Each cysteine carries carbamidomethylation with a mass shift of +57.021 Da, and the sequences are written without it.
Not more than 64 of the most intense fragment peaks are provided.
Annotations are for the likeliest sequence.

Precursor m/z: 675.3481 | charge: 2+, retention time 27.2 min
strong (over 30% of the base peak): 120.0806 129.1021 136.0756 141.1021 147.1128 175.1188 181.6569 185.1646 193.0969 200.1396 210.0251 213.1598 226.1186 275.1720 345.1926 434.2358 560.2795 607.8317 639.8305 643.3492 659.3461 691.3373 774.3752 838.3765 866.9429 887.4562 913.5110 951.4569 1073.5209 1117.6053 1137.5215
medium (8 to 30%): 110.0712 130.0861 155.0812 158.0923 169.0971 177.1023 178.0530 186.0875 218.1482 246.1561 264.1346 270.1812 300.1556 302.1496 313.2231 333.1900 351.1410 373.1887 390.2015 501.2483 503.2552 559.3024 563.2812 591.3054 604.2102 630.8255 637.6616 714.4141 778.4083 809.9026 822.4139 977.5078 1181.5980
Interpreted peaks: 120.08 [imm. F] | 129.10 [y1-H2O] | 130.09 [y1-NH3] | 141.10 [a2] | 147.11 [y1] | 169.10 [b2] | 200.14 [y2-H2O] | 218.15 [y2] | 226.12 [b3] | 275.17 [y3] | 302.15 [internal PGF] | 345.19 [a4] | 373.19 [b4] | 390.20 [y4] | 501.25 [internal PGFAQ] | 559.30 [y11-CH4SO++] | 591.31 [y11++] | 607.83 [y12-CH4SO++] | 630.83 [y12-H2O++] | 639.83 [y12++] | 643.35 [p-CH4SO++] | 714.41 [y7-CH4SO] | 778.41 [y7] | 913.51 [y9-CH4SO] | 977.51 [y9] | 1117.61 [y11-CH4SO] | 1181.60 [y11]
ID: APGFAQM(+15.99)LKDGAK (secure)
PTMs: oxidation on M7
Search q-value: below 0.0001
Observed mass: 1348.682 Da
Order not shown by the fragments: A5-Q6, M7-K9

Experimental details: organism=Mus musculus. The digest was prepared with trypsin. The mass spectrometer used was Orbitrap Eclipse, with HCD as the fragmentation method.